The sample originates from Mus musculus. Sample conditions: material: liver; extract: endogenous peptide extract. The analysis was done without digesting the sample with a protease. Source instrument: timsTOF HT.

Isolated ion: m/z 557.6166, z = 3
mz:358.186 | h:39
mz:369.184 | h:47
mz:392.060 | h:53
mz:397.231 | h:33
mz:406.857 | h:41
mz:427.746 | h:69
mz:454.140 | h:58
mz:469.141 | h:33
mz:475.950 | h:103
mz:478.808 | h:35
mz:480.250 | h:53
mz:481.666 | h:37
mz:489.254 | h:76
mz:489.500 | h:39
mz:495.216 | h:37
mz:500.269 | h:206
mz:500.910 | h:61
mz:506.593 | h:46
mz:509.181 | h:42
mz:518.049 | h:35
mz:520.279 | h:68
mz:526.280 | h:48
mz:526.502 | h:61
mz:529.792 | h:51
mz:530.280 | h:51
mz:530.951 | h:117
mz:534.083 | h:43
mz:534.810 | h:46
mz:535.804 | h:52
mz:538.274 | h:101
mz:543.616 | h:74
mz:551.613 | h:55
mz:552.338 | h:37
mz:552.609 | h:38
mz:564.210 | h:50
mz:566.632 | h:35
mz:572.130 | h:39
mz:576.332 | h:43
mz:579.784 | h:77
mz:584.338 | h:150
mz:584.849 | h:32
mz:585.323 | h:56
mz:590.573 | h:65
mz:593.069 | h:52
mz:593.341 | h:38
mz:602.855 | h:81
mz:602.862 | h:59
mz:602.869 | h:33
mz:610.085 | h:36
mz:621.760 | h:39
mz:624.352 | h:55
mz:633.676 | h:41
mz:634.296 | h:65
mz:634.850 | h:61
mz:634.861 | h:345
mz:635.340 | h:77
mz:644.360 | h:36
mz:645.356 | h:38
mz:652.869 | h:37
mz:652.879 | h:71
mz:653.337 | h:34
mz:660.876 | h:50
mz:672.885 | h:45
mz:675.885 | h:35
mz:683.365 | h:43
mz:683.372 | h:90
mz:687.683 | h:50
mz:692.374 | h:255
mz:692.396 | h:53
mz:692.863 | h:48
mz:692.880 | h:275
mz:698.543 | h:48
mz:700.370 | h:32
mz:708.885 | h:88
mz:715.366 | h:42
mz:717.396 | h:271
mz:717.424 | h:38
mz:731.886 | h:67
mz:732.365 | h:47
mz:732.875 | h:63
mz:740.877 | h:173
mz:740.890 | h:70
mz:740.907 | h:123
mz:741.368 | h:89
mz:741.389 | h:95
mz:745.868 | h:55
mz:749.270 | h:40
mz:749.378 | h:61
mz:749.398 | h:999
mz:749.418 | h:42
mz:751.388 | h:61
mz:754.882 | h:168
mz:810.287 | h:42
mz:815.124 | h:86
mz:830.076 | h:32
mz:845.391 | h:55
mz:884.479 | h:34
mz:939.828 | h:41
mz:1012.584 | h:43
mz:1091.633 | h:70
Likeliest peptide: [Acetyl]-MNDTVTIRTRKFM[Oxidation] 60%; else [Acetyl]-MNDTVTLRTRKFM[Oxidation] 30%
The sequence fits with Ile and with Leu.
Neutral mass: 1669.828 Da
Peaks accounted for (first sequence): 749.398: y12^2; 634.861: y10^2; 692.880: y11^2 13C; 717.396: y12-CH4SO^2; 692.374: y11^2; 740.877: y12-NH3^2; 584.338: y9^2; 683.372: y11-H2O^2; 602.862: y10-CH4SO^2; 551.613: p-H2O^3; 534.810: y8^2; 552.338: y9-CH4SO^2